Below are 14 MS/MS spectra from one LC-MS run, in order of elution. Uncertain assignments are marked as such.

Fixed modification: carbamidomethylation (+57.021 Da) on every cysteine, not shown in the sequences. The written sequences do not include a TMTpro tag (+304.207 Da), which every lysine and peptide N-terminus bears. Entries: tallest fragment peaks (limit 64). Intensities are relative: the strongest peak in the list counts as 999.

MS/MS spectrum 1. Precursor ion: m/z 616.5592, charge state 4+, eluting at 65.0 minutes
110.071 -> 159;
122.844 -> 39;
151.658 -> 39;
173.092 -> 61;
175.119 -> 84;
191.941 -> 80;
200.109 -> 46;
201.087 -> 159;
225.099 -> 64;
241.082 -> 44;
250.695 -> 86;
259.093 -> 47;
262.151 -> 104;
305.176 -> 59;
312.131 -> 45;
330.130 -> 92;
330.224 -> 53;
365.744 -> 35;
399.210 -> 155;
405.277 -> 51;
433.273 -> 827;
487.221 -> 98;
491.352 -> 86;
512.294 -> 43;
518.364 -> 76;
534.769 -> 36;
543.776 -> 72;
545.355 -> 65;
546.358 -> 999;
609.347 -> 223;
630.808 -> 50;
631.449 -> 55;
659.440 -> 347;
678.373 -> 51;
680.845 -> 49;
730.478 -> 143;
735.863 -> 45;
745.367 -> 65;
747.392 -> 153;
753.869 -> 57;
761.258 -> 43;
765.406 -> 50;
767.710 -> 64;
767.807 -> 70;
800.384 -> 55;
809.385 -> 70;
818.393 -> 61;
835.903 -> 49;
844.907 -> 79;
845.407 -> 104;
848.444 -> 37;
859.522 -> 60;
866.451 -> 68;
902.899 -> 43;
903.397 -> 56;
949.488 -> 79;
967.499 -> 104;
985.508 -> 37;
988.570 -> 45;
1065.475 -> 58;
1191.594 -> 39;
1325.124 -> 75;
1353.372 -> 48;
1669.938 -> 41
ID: QLLAEQVSSHTTSS[+79.9663]PLHSR as its M+1 isotope, highly likely, 90%; QLLAEQ[+0.9840]VSSHT[+79.9663]TSSPLHSR, less likely, 5%
Fragment annotation (top candidate): imm. H 110.07; int(AE-CO) 173.09; y1 175.12; y3^2+ 200.11; int(AE) 201.09; int(SH) 225.10; y2 262.15; y5^2+ 305.18; int(SSH) 312.13; y3 399.21; a1 405.28; b1 433.27; y4 512.29; a2 518.36; b2 546.36; y5 609.35; a3 631.45; b3 659.44; y6-H3PO4 678.37; b4 730.48; y7-H3PO4 765.41; b5 859.52; y8-H3PO4 866.45; y9-H3PO4 967.50; y9 1065.48; y11-H3PO4 1191.59

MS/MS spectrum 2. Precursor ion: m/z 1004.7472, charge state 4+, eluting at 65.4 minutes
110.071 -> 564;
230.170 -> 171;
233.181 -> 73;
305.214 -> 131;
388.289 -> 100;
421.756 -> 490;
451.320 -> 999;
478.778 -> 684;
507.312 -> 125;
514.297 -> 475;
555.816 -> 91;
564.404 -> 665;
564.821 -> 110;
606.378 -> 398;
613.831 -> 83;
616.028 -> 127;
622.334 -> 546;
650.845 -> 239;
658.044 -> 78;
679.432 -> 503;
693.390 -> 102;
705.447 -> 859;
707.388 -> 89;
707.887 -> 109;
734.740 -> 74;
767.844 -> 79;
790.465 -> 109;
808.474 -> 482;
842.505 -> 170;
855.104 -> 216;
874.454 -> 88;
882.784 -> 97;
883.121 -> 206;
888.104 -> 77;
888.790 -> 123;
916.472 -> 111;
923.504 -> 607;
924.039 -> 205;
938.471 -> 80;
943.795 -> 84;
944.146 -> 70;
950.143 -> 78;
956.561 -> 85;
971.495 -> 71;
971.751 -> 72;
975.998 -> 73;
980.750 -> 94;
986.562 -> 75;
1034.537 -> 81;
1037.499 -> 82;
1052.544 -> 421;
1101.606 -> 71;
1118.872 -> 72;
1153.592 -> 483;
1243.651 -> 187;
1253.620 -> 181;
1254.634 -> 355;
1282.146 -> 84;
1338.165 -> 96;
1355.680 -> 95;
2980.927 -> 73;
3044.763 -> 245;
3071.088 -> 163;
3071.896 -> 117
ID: TTVVHNATDGIKGS[+79.9663]TESCNTTTEDEDLK, more likely than not, 75%; TTVVHNATDGIKGST[+79.9663]ESCNTTTEDEDLK, less likely, 10%; TTVVHNATDGIKGSTES[+79.9663]CNTTTEDEDLK, less likely, 10%
The fragments leave the site open.
Fragment annotation (top candidate): imm. H 110.07; intact tag 305.21; b5^2+ 421.76; y1 451.32; b6^2+ 478.78; b2 507.31; b7^2+ 514.30; b8-H2O^2+ 555.82; y2 564.40; b8^2+ 564.82; b3 606.38; b12^3+ 616.03; b9^2+ 622.33; b10^2+ 650.85; y3 679.43; b4 705.45; b11^2+ 707.39; b11^2+ iso1 707.89; y4-H2O 790.47; y4 808.47; b5 842.51; y5 923.50; b14-H3PO4^2+ 986.56; y6-H2O 1034.54; y6 1052.54; b16-H3PO4^2+ 1101.61; y7 1153.59; b9 1243.65; y8 1254.63; b19-H3PO4^2+ 1282.15; y19-H3PO4^2+ 1338.17; y9 1355.68

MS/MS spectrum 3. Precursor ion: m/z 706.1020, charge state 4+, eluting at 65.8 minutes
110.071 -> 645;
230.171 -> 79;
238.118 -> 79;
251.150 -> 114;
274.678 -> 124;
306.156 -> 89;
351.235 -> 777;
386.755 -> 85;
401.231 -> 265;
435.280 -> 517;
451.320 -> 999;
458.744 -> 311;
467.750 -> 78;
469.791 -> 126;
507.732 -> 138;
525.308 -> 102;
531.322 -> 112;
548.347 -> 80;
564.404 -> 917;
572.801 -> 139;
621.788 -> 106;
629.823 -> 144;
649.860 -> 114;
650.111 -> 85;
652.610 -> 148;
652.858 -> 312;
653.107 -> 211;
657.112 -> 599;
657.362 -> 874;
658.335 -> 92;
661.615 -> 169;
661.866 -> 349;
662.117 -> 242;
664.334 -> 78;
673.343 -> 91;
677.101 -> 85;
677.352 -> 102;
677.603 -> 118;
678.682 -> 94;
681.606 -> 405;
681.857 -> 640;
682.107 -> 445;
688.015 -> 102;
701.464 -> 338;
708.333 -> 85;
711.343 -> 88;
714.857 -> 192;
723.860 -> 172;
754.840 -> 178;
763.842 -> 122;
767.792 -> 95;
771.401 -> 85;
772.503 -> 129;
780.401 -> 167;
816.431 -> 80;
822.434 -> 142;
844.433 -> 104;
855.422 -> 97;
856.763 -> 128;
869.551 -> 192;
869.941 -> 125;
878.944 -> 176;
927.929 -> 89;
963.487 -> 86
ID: SRPSS[+79.9663]DLNNSTLQS[+79.9663]PAHLK as its M+1 isotope, about even, 50%; SRPS[+79.9663]SDLNNSTLQS[+79.9663]PAHLK as its M+1 isotope, less likely, 20%; SRPSSDLN[+0.9840]NST[+79.9663]LQS[+79.9663]PAHLK, less likely, 10%; SRPSSDLNN[+0.9840]ST[+79.9663]LQS[+79.9663]PAHLK, less likely, 10%
Fragment annotation (top candidate): imm. H 110.07; int(HL) 251.15; b2^2+ 274.68; int(PAH) 306.16; y3^2+ 351.24; y4^2+ 386.76; b5-H3PO4^2+ 401.23; y5^2+ 435.28; y1 451.32; b6-H3PO4^2+ 458.74; y6-H3PO4^2+ 469.79; b6^2+ 507.73; b2-NH3 531.32; b2 548.35; y2 564.40; y3 701.46; b11-NH3^2+ 763.84; y4 772.50; y5 869.55

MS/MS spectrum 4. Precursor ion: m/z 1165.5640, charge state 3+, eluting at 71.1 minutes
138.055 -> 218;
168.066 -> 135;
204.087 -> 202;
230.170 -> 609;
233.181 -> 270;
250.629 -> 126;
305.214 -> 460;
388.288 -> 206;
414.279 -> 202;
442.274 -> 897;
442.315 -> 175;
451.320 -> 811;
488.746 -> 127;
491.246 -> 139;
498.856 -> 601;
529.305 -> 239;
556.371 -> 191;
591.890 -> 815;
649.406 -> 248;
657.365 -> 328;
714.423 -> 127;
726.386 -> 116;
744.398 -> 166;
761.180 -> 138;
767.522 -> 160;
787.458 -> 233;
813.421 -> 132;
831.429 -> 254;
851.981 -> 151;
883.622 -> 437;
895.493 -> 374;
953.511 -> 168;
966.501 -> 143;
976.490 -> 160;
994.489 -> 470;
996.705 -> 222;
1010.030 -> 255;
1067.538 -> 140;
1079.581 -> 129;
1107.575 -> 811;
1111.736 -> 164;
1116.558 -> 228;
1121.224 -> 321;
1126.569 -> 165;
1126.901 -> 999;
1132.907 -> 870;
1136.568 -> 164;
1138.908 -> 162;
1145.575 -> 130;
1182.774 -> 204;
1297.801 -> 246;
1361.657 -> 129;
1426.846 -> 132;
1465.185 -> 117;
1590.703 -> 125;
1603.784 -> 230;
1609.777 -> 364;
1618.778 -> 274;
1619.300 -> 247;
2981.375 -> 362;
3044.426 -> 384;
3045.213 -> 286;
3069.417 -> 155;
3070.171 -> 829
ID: HSQSSYISS[+79.9663]DNDSEFEDADIKK, more likely than not, 65%; HSQSSYIS[+79.9663]SDNDSEFEDADIKK, less likely, 30%
The fragments leave the site open.
Fragment annotation (top candidate): intact tag 305.21; a1 414.28; b1 442.27; y2^2+ 442.32; y1 451.32; b6-H2O^2+ 488.75; y3^2+ 498.86; b2 529.31; y4^2+ 556.37; y5^2+ 591.89; y6^2+ 649.41; b3 657.37; b4-H2O 726.39; b4 744.40; y8^2+ 787.46; b5-H2O 813.42; b5 831.43; y9^2+ 851.98; y2 883.62; y10^2+ 895.49; a6 966.50; b6-H2O 976.49; b6 994.49; y3 996.71; y12^2+ 1010.03; y13^2+ 1067.54; a7 1079.58; b7 1107.58; y4 1111.74; parent-H3PO4^3+ 1132.91; y15-H3PO4^2+ 1145.58; y5 1182.77; y6 1297.80; y7 1426.85

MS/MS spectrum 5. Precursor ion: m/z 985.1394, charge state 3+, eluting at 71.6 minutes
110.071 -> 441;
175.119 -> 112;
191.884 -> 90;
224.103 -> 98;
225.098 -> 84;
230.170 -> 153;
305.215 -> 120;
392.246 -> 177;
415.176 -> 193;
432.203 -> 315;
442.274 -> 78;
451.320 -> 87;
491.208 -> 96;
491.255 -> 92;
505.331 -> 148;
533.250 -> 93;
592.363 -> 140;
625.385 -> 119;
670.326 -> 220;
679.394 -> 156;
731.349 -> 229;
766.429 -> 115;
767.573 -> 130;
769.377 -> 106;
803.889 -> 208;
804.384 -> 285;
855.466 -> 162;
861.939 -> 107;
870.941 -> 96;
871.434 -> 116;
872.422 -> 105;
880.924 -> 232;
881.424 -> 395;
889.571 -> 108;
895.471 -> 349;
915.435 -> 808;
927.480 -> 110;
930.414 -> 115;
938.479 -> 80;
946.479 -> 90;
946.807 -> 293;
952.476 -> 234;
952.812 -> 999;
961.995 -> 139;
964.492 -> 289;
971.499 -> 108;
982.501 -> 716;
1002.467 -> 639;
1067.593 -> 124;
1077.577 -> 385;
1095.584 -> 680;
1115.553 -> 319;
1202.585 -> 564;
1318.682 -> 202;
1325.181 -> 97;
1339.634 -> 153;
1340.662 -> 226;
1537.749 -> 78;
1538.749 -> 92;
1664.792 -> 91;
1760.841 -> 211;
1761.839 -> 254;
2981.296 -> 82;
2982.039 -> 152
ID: SLSSSESLPGS[+79.9663]PTHSLSPSPTTPCR, almost certain, 99%
Fragment annotation: imm. H 110.07; y1 175.12; int(HS) 225.10; intact tag 305.22; b1 392.25; y3-NH3 415.18; y3 432.20; b2 505.33; y4 533.25; b3 592.36; y12^2+ 670.33; b4 679.39; y6 731.35; b5 766.43; y14^2+ 769.38; y15-H3PO4^2+ 803.89; y15-H3PO4^2+ iso1 804.38; b15-H3PO4^2+ 870.94; y17-H3PO4^2+ 880.92; y17-H3PO4^2+ iso1 881.42; b6 895.47; y8 915.44; b16-H3PO4^2+ 927.48; parent-H3PO4^3+ 952.48; b7-H2O 964.49; b7 982.50; y9 1002.47; a8 1067.59; b8-H2O 1077.58; b8 1095.58; y10 1115.55; y11 1202.59; b11-H3PO4 1318.68; y12 1339.63; y14 1537.75; y14 iso1 1538.75; y17-H3PO4 1760.84; y17-H3PO4 iso1 1761.84

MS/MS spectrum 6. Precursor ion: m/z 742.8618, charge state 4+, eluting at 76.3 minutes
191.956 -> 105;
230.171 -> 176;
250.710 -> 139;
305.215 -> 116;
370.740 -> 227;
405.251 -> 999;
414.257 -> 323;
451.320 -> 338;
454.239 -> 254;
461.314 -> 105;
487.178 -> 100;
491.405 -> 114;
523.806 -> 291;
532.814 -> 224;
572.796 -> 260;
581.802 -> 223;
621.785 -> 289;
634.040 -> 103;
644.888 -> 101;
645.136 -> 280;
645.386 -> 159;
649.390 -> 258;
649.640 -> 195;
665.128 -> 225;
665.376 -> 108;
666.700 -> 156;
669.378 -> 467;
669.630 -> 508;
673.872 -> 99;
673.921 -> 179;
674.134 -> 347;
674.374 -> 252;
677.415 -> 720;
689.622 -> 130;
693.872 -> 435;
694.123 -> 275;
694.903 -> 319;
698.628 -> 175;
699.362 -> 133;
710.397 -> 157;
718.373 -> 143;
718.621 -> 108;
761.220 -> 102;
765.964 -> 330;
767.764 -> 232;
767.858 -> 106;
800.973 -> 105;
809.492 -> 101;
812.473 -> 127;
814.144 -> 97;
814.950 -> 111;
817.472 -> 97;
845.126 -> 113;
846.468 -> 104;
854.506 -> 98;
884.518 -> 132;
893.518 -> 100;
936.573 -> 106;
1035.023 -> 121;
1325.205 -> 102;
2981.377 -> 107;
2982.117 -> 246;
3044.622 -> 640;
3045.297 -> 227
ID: RLPS[+79.9663]S[+79.9663]PAS[+79.9663]PSPKGT[+79.9663]PEK, highly likely, 90%; RLPS[+79.9663]S[+79.9663]PAS[+79.9663]PS[+79.9663]PKGTPEK, less likely, 5%
The fragments leave the site open.
Fragment annotation (top candidate): intact tag 305.22; b4-H3PO4^2+ 370.74; y1 451.32; b5-H3PO4^2+ 454.24; b1 461.31; b8-H3PO4^2+ 621.79; y6-H2O^2+ 665.38; y7-H3PO4^2+ 673.92; y6^2+ 674.37; y3 677.42; parent-H3PO4^4+ 718.37; parent-H3PO4^4+ iso1 718.62; y9-H3PO4^2+ 765.96; y9^2+ 814.95; y5-H3PO4 817.47

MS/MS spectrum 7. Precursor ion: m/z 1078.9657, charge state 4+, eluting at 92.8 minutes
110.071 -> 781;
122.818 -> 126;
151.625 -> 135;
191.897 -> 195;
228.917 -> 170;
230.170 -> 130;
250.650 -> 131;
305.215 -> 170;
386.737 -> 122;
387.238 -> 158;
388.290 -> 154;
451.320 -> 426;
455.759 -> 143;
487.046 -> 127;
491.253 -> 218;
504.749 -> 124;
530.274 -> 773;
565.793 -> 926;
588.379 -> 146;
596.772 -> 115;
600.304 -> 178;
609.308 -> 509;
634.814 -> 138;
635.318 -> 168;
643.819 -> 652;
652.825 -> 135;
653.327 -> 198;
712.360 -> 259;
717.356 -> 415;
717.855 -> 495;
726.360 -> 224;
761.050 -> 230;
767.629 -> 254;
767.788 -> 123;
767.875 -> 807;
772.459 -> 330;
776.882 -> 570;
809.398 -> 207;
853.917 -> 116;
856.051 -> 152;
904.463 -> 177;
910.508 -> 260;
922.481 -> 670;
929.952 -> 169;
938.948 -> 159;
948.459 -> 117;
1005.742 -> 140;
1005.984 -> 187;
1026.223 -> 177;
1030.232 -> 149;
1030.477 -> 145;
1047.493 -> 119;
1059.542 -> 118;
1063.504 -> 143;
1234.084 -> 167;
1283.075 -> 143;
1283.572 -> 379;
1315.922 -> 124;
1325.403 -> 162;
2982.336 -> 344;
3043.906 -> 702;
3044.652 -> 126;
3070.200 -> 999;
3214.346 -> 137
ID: GEGSSSLHASSFTPGTS[+79.9663]PTS[+79.9663]VS[+79.9663]SLDEDSDSSPSHK, less likely, 30%; GEGSSSLHASSFTPGTS[+79.9663]PT[+79.9663]SVS[+79.9663]SLDEDSDSSPSHK, less likely, 15%; GEGSSSLHASSFTPGTS[+79.9663]PT[+79.9663]S[+79.9663]VSSLDEDSDSSPSHK, less likely, 15%
The fragments leave the site open.
Fragment annotation (top candidate): imm. H 110.07; intact tag 305.22; y4^2+ 386.74; y1 451.32; b8^2+ 530.27; b9^2+ 565.79; y2 588.38; b10-H2O^2+ 600.30; b10^2+ 609.31; b11-H2O^2+ 643.82; b11^2+ 652.83; b11^2+ iso1 653.33; b12-H2O^2+ 717.36; b12-H2O^2+ iso1 717.86; b12^2+ 726.36; b13-H2O^2+ 767.88; y4 772.46; b13^2+ 776.88; b6 809.40; b15^2+ 853.92; b7-H2O 904.46; b7 922.48; b17-H3PO4^2+ 938.95; b8 1059.54

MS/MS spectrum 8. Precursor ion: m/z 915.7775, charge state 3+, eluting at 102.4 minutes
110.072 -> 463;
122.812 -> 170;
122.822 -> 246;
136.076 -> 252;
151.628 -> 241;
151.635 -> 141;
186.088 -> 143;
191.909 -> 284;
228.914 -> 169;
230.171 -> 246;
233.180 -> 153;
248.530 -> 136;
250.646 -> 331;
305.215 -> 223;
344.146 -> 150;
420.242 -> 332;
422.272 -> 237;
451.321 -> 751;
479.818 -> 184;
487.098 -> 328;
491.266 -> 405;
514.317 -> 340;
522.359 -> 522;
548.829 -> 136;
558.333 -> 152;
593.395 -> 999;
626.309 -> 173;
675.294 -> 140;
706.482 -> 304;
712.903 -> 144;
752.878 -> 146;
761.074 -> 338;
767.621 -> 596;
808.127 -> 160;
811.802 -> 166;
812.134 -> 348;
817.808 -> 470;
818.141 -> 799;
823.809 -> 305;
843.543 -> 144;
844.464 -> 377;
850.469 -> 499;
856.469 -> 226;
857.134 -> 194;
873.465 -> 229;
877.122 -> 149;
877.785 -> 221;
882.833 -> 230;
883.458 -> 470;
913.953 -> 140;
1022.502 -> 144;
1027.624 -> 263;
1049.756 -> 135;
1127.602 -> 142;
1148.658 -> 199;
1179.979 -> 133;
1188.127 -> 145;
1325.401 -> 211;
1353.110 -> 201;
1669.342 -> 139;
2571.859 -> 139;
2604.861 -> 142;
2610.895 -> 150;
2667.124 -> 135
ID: DLGRS[+79.9663]SS[+79.9663]SLLAS[+79.9663]PSHIAAK, less likely, 15%; DLGRS[+79.9663]SSS[+79.9663]LLAS[+79.9663]PSHIAAK, less likely, 10%; DLGRS[+79.9663]S[+79.9663]SSLLAS[+79.9663]PSHIAAK, less likely, 10%; DLGRSS[+79.9663]S[+79.9663]SLLAS[+79.9663]PSHIAAK, less likely, 10%
The fragments leave the site open.
Fragment annotation (top candidate): imm. H 110.07; intact tag 305.22; b1 420.24; y5^2+ 422.27; y1 451.32; y7^2+ 514.32; y2 522.36; y8-H3PO4^2+ 548.83; y3 593.40; b9-H2O^2+ 675.29; y4 706.48; y5 843.54; y7 1027.62

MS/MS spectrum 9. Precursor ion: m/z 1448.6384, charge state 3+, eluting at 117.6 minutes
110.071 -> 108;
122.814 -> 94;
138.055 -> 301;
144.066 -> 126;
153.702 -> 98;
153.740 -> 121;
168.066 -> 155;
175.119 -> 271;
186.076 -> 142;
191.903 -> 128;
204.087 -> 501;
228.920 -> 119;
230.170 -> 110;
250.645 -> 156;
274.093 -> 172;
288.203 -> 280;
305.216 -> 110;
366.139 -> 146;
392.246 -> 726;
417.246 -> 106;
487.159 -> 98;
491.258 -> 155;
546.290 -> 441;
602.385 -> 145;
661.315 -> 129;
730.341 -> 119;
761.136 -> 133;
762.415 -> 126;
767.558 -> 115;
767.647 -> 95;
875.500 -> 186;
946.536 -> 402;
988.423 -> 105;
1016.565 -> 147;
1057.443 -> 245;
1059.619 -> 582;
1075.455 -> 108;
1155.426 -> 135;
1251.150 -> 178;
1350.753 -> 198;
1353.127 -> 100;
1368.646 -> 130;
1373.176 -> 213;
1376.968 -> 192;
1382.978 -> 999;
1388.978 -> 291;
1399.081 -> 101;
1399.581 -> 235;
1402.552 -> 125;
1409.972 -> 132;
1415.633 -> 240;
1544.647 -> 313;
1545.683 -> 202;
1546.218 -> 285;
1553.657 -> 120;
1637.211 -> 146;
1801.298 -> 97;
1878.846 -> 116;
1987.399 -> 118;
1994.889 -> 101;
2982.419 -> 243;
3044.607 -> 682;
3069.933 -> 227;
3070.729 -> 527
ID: SPLCLALPGHPGALEGRPEEDEDTEDS[+79.9663]EES[+79.9663]DEELR as its M+1 isotope, about even, 55%; SPLCLALPGHPGALEGRPEEDEDT[+79.9663]EDSEES[+79.9663]DEELR as its M+1 isotope, about even, 40%
The fragments leave the site open.
Fragment annotation (top candidate): imm. H 110.07; y1 175.12; y2 288.20; intact tag 305.22; b1 392.25; y3 417.25; y4 546.29; b3 602.39; y5 661.32; y6-H3PO4 730.34; b4 762.42; b5 875.50; b6 946.54; y8-H3PO4 988.42; b7 1059.62; y9-H3PO4 1155.43; b21^2+ 1251.15; b10 1350.75; b23^2+ 1373.18; parent-H3PO4^3+ 1415.63

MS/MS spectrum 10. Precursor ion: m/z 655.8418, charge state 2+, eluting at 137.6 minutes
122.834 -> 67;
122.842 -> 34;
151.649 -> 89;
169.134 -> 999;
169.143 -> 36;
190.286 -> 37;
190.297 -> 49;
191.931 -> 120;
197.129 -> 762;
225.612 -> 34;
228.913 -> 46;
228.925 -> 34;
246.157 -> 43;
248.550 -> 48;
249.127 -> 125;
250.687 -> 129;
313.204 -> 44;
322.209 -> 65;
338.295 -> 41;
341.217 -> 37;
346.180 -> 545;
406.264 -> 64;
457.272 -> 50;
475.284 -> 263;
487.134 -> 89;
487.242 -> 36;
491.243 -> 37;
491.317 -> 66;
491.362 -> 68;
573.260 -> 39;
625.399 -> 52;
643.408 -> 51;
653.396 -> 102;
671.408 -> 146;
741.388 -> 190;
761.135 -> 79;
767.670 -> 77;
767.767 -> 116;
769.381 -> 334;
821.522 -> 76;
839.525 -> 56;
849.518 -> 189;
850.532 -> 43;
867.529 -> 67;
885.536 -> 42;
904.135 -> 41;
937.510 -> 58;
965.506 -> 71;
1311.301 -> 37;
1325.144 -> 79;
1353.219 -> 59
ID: TS[+79.9663]PVPVPVM, almost certain, 99%
Fragment annotation: y2 249.13; y3 346.18; b1 406.26; b2-H3PO4 475.28; b2 573.26; b4-H3PO4 671.41; a4 741.39; b4 769.38; b6-H3PO4 867.53; a6 937.51; b6 965.51

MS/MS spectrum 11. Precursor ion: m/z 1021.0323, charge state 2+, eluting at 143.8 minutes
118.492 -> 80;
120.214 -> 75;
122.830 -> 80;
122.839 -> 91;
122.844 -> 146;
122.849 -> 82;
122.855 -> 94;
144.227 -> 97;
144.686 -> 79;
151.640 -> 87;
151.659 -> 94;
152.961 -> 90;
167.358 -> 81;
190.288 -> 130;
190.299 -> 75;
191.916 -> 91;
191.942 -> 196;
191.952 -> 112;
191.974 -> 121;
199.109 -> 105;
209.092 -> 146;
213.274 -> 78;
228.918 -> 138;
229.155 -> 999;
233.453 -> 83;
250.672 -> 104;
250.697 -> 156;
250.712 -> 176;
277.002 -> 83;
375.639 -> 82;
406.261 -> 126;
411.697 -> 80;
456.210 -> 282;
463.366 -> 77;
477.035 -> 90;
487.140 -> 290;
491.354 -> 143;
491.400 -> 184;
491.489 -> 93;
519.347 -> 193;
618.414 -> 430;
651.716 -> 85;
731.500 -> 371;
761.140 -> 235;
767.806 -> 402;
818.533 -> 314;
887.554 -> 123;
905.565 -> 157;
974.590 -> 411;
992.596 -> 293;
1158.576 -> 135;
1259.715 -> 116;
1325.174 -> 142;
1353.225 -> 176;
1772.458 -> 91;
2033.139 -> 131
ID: TLVLSSSPTS[+79.9663]PTQEPL, highly likely, 85%; TLVLSSSPT[+79.9663]SPTQEPL, less likely, 10%
The fragments leave the site open.
Fragment annotation (top candidate): y2 229.16; b1 406.26; int(PTQE) 456.21; a2 491.35; b2 519.35; b3 618.41; b4 731.50; b5 818.53; b6-H2O 887.55; b6 905.57; b7-H2O 974.59; b7 992.60; b10-H3PO4 1259.72

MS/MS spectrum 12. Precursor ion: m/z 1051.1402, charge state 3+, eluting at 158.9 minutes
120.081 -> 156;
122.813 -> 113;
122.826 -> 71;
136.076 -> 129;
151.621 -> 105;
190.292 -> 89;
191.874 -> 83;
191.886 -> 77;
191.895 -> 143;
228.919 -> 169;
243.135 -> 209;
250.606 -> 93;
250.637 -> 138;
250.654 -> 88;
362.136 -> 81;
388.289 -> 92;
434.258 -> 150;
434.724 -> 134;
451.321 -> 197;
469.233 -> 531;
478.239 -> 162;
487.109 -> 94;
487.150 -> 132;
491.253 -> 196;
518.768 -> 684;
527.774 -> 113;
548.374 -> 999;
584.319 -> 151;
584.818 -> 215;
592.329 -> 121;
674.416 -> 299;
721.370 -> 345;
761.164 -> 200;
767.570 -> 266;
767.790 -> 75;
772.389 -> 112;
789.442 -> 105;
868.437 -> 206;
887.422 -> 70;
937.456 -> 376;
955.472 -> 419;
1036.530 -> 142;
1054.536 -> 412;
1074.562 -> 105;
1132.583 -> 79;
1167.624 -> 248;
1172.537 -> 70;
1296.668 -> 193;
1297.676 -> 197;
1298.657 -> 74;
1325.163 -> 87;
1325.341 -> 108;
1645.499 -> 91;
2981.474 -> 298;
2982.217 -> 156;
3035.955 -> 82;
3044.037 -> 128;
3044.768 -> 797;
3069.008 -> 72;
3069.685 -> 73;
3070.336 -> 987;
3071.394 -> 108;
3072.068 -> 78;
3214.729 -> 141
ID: ESAEFSVLEY[+79.9663]SEMGSSFN[+0.9840]GS[+79.9663]PK, highly likely, 90%
Fragment annotation: imm. F 120.08; imm. Y 136.08; b1 434.26; y1 451.32; y2 548.37; b3 592.33; y4-H3PO4 674.42; b4 721.37; y4 772.39; y5-H3PO4 789.44; b5 868.44; y5 887.42; b6-H2O 937.46; b6 955.47; b7-H2O 1036.53; b7 1054.54; b8 1167.62; b9 1296.67; b9 iso1 1297.68

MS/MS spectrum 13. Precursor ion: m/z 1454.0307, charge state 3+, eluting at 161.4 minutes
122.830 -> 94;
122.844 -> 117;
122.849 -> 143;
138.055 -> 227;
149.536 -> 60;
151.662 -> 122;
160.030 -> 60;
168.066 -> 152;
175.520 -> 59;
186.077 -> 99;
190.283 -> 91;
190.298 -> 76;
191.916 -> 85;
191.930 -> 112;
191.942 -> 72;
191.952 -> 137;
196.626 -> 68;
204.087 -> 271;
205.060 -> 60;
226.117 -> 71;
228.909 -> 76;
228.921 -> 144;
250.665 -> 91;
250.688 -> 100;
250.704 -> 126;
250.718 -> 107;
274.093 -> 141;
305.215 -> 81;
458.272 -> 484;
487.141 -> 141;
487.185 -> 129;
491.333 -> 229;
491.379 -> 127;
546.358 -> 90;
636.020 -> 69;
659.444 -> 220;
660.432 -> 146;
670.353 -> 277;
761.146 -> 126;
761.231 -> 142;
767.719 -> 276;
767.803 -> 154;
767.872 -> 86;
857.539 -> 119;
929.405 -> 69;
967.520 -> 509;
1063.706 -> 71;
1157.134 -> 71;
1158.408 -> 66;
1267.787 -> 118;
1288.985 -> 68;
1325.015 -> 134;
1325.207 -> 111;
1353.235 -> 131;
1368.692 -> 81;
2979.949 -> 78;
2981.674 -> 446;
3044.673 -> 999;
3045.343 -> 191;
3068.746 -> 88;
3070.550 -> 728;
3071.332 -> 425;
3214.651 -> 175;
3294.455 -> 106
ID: QILPTPSLIPTIEEEDSDEDCPQGS[+79.9663]QQPSLPDPVSR as its M+1 isotope, less likely, 25%; QILPTPSLIPTIEEEDS[+79.9663]DEDCPQGSQQPSLPDPVSR as its M+1 isotope, less likely, 10%; QILPTPSLIPT[+79.9663]IEEEDSDEDCPQGSQQPSLPDPVSR as its M+1 isotope, less likely, 10%
The fragments leave the site open.
Fragment annotation (top candidate): intact tag 305.22; y4 458.27; b2 546.36; b3 659.44; y6 670.35; b5 857.54; y9 967.52; b9 1267.79

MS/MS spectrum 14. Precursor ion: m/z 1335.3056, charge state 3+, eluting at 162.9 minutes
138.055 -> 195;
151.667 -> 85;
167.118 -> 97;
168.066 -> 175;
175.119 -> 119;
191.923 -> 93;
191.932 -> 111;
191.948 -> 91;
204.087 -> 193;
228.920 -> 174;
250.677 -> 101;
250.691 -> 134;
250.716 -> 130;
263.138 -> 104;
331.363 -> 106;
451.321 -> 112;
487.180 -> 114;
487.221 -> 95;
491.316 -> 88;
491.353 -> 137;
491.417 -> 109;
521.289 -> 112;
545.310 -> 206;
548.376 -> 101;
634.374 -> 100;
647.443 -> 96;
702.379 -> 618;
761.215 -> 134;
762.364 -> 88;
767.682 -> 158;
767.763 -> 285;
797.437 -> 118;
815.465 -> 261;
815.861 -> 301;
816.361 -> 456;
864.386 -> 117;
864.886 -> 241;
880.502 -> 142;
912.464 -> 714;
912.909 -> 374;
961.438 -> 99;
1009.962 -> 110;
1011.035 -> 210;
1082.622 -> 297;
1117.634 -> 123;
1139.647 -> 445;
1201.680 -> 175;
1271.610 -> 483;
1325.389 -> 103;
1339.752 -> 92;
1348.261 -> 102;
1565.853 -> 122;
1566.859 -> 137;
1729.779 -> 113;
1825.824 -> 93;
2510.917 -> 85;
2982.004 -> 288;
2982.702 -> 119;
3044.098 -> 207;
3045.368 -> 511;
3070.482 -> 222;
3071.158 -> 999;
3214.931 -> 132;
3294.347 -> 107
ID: SEIYDPFDPTGSDSS[+79.9663]PPSSSPESLGPGLLPSEITR as its M+1 isotope, about even, 55%; SEIYDPFDPTGSDS[+79.9663]SPPSSSPESLGPGLLPSEITR as its M+1 isotope, less likely, 10%; SEIYDPFDPTGS[+79.9663]DSSPPSSSPESLGPGLLPSEITR as its M+1 isotope, less likely, 10%; SEIYDPFDPT[+79.9663]GSDSSPPSSSPESLGPGLLPSEITR as its M+1 isotope, less likely, 5%
The fragments leave the site open.
Fragment annotation (top candidate): y1 175.12; b2 521.29; b3 634.37; y6 702.38; b4 797.44; y7 815.47; b5 912.46; y20^2+ 1011.04; y10 1082.62; y11 1139.65; b8 1271.61; y13 1339.75; y15 1565.85; y15 iso1 1566.86

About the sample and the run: Sampled organism(s): Mus musculus. Protein digestion was performed with trypsin. Note that the data were acquired on Orbitrap Fusion with HCD fragmentation.